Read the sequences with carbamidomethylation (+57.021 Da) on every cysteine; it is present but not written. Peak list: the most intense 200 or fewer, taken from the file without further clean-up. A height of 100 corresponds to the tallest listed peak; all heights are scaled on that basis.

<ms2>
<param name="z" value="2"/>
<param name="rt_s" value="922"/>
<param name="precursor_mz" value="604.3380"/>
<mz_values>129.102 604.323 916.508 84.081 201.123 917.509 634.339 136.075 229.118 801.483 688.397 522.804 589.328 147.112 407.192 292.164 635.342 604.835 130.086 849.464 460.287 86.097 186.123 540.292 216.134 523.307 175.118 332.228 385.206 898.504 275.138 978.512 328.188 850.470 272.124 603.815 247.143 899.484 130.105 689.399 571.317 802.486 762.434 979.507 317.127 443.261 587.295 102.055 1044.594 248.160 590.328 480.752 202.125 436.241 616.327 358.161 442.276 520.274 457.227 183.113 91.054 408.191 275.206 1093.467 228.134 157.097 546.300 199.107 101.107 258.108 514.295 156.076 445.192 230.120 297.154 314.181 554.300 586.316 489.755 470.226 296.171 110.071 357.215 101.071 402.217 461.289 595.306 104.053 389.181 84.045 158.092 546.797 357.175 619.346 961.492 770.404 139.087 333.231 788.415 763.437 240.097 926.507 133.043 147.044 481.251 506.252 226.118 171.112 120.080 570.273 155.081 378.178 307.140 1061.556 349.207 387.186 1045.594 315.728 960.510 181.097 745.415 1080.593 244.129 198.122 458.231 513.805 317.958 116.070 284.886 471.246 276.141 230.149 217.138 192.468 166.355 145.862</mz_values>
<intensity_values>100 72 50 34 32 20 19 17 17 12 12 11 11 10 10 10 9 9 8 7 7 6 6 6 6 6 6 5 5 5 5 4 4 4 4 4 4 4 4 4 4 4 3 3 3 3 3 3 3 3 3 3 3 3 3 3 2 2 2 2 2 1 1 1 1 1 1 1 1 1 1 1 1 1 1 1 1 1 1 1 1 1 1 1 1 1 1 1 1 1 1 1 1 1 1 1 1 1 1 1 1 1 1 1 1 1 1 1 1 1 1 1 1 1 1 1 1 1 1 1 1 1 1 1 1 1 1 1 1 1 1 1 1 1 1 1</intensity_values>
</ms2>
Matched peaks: 147.112 is y1+ | 275.206 is y2+ | 332.228 is y3+ | 460.287 is y4+ | 589.328 is y5+ | 688.397 is y6+ | 801.483 is y7+ | 916.508 is y8+ | 1044.594 is y9+ | 522.804 is y9++ | 292.164 is b2+ | 407.192 is b3+ | 520.274 is b4+ | 619.346 is b5+ | 1061.556 is b9+ | 129.102 is y1-H2O+ | 130.086 is y1-NH3+ | 442.276 is y4-H2O+ | 443.261 is y4-NH3+ | 571.317 is y5-H2O+ | 898.504 is y8-H2O+ | 899.484 is y8-NH3+ | 514.295 is y9-NH3++ | 275.138 is b2-NH3+ | 389.181 is b3-H2O+ | 314.181 is internal-QGK | 328.188 is internal-DLV | 357.175 is internal-VEQ | 357.215 is internal-KDL | 457.227 is internal-DLVE | 84.045 is imm E-H2O | 84.081 is imm K-NH3 | 86.097 is imm L/I | 101.071 is imm Q | 101.107 is imm K | 102.055 is imm E | 136.075 is imm Y | 130.105 is y1-H2O+ M+1 | 276.141 is b2-NH3+ M+1 | 333.231 is y3+ M+1 | 458.231 is internal-DLVE M+1 | 461.289 is y4+ M+1 | 523.307 is y9++ M+1 | 590.328 is y5+ M+1 | 689.399 is y6+ M+1 | 802.486 is y7+ M+1 | 917.509 is y8+ M+1 | 1045.594 is y9+ M+1
Candidate peptides:
1) YKDLVEQGKK	99%
Chemical formula: C54H90N14O17; Error: +0.5 ppm; Bond coverage: 9 of 9; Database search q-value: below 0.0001; Precursor neutral mass: 1206.661 Da; Residues the ladder does not order: none

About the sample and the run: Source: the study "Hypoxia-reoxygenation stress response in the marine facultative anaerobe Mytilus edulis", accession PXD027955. organism=Mytilus edulis. Sample details: material: digestive gland mitochondria; extract: phosphoprotein enrichment; treatment: hypoxia-reoxygenation (10 min anoxia, 15 min reoxygenation). Digestion enzyme: trypsin. Spectra were acquired on Q Exactive.